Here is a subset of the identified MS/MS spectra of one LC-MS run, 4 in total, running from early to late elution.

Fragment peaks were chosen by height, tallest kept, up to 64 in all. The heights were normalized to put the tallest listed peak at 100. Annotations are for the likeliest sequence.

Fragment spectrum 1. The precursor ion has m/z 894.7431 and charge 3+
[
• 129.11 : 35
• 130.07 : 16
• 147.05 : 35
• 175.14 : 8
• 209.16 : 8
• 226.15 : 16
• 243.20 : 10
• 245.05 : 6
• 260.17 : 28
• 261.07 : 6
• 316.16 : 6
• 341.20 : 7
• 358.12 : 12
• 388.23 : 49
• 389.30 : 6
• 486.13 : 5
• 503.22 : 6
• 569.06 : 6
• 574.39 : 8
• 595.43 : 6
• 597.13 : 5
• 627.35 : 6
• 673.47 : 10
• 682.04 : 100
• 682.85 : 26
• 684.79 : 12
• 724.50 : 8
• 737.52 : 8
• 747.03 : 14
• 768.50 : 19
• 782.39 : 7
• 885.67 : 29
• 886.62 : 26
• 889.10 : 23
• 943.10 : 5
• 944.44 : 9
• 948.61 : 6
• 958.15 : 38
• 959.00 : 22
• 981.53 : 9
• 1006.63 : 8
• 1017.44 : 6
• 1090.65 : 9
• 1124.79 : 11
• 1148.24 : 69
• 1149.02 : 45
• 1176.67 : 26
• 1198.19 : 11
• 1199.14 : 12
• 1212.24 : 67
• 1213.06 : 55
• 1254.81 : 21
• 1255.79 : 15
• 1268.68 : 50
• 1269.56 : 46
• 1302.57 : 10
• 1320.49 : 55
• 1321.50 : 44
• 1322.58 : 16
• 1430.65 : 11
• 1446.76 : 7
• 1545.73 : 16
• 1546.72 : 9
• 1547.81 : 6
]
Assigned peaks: {"147.05": "y1", "260.17": "y2", "388.23": "y4", "503.22": "y5", "574.39": "y6", "768.50": "y8", "682.04": "y13²⁺", "782.39": "y15²⁺", "948.61": "y18²⁺", "684.79": "y19³⁺", "245.05": "b2", "316.16": "b3", "1017.44": "b9", "1320.49": "b12", "958.15": "b17²⁺", "1006.63": "b18²⁺", "1090.65": "b20²⁺", "1148.24": "b21²⁺", "1176.67": "b22²⁺", "1212.24": "b23²⁺", "1268.68": "b24²⁺", "129.11": "y1-H2O", "737.52": "y14-H2O²⁺", "1545.73": "y15-NH3", "1302.57": "b12-H2O", "243.20": "y2-NH3 or y5-H2O²⁺", "389.30": "y4 M+1", "1321.50": "b12 M+1", "1546.72": "y15-NH3 M+1"}
Candidates:
1. [+42.0106]-AMAEGERTECAEPPRDEPPADGALK | 90%

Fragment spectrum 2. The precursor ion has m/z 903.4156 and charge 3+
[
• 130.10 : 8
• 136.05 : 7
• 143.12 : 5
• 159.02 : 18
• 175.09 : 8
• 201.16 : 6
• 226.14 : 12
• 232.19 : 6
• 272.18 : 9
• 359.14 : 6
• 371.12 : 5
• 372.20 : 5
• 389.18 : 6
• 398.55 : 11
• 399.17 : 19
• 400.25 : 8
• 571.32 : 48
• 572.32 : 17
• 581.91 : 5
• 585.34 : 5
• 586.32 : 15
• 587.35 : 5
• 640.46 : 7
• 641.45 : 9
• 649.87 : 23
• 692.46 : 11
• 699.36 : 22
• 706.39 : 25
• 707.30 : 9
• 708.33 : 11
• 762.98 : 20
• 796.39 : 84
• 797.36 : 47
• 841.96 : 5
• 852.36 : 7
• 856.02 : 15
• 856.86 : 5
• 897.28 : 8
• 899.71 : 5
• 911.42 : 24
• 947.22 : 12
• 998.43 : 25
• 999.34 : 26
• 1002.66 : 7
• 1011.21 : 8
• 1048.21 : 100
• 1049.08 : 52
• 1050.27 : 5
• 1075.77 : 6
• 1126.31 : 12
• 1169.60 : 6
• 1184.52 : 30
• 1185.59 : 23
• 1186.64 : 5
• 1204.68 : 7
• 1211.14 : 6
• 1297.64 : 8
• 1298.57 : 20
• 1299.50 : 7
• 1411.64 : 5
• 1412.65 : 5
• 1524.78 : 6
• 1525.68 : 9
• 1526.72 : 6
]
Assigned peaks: {"175.09": "y1", "232.19": "y2", "571.32": "y5", "699.36": "y6", "796.39": "y7", "911.42": "y8", "998.43": "y9", "1184.52": "y10", "1525.68": "y13", "136.05": "b2²⁺", "399.17": "b3", "708.33": "b6", "852.36": "b8", "1298.57": "b12", "649.87": "b12²⁺", "1411.64": "b13", "1524.78": "b14", "762.98": "b14²⁺", "856.02": "b15²⁺", "371.12": "a3", "398.55": "b7²⁺ or y7²⁺", "159.02": "imm W", "572.32": "y5 M+1", "797.36": "y7 M+1", "1185.59": "y10 M+1", "1299.50": "b12 M+1", "1412.65": "b13 M+1", "1526.72": "y13 M+1"}
Candidates:
1. NRQPPDSGPMCDLLWSDPQPQNGR | 90%

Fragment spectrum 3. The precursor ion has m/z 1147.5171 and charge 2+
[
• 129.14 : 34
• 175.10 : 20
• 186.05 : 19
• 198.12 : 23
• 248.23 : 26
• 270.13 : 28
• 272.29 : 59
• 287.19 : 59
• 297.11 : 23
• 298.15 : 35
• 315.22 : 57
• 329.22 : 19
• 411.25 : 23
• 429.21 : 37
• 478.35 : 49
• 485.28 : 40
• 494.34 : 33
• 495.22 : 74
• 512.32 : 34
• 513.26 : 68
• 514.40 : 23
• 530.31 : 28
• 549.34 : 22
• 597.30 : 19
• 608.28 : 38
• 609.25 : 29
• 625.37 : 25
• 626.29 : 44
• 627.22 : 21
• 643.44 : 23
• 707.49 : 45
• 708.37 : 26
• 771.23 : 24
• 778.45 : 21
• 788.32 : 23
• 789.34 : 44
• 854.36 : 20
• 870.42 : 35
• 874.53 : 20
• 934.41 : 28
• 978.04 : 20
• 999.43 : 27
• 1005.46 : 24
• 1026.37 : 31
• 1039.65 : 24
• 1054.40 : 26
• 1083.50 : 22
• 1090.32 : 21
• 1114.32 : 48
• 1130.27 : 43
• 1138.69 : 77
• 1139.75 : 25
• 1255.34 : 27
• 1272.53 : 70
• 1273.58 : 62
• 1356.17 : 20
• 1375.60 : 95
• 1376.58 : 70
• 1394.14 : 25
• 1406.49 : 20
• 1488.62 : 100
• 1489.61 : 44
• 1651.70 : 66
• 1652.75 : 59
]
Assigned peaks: {"248.23": "y2", "478.35": "y4", "549.34": "y5", "707.49": "y7", "870.42": "y8", "999.43": "y9", "1114.32": "y10", "608.28": "y11²⁺", "1272.53": "y12", "1375.60": "y13", "1488.62": "y14", "1651.70": "y15", "1083.50": "y19²⁺", "315.22": "b2", "429.21": "b3", "530.31": "b4", "643.44": "b5", "129.14": "y1-H2O", "297.11": "b2-H2O", "298.15": "b2-NH3", "411.25": "b3-H2O", "512.32": "b4-H2O", "513.26": "b4-NH3", "625.37": "b5-H2O", "626.29": "b5-NH3", "788.32": "b6-H2O", "789.34": "b6-NH3", "1005.46": "b8-NH3", "287.19": "a2", "778.45": "a6", "1138.69": "prec-H2O²⁺", "514.40": "b4-NH3 M+1", "627.22": "b5-NH3 M+1", "708.37": "y7 M+1", "1273.58": "y12 M+1", "1376.58": "y13 M+1", "1489.61": "y14 M+1", "1652.75": "y15 M+1"}
Candidates:
1. QWNTLYLCGTDEYGTATETK | 90%

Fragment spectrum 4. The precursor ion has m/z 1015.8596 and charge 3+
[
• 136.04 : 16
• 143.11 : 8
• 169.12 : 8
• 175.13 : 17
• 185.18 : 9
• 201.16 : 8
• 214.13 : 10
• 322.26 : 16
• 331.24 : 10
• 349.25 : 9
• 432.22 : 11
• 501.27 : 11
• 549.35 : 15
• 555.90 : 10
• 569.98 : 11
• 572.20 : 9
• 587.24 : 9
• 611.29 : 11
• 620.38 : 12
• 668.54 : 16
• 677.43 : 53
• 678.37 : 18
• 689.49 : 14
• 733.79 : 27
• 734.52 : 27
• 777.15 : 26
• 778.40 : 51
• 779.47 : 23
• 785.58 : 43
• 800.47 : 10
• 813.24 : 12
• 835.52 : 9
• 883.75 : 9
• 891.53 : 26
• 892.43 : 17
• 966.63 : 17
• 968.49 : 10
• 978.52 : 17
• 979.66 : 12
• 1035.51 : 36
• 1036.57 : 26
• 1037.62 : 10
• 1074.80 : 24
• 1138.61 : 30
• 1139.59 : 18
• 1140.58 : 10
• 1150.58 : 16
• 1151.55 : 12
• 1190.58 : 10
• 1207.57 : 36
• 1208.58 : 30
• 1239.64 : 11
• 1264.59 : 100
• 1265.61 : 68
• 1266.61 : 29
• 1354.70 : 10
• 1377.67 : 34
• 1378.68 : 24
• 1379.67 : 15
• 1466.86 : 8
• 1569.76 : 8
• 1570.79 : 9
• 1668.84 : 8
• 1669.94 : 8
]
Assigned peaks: {"175.13": "y1", "322.26": "y2", "549.35": "y4", "620.38": "y5", "677.43": "y6", "778.40": "y7", "891.53": "y8", "978.52": "y9", "1035.51": "y10", "1150.58": "y11", "1207.57": "y12", "1264.59": "y13", "1377.67": "y14", "689.49": "y14²⁺", "143.11": "b2", "214.13": "b3", "968.49": "b9", "1138.61": "b11", "569.98": "b11²⁺", "1239.64": "b12", "1466.86": "b14", "733.79": "b14²⁺", "1569.76": "b15", "785.58": "b15²⁺", "1668.84": "b16", "1190.58": "y12-NH3", "587.24": "b6-NH3", "136.04": "imm Y", "678.37": "y6 M+1", "779.47": "y7 M+1", "892.43": "y8 M+1", "979.66": "y9 M+1", "1036.57": "y10 M+1", "1139.59": "b11 M+1", "1151.55": "y11 M+1", "1208.58": "y12 M+1", "1265.61": "y13 M+1", "1378.68": "y14 M+1", "1570.79": "b15 M+1", "1669.94": "b16 M+1"}
Candidates:
1. AAAYNLVQHGITNLCVIGGDGSLTGANIFR | 90%

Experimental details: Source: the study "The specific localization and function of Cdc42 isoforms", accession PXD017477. The sample comes from Homo sapiens. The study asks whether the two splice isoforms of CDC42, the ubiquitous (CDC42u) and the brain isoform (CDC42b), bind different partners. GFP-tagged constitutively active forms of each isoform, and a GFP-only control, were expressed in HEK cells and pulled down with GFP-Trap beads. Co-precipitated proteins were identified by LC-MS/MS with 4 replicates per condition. The sample: strain: HEK; material: cell lysate; extract: GFP-Trap immunoprecipitation, on-bead trypsin/LysC digest; time: 2 days after transfection. The digesting enzyme was trypsin. Spectra from Orbitrap Fusion, fragmentation method HCD. Fragment tolerance: 0.5 m/z.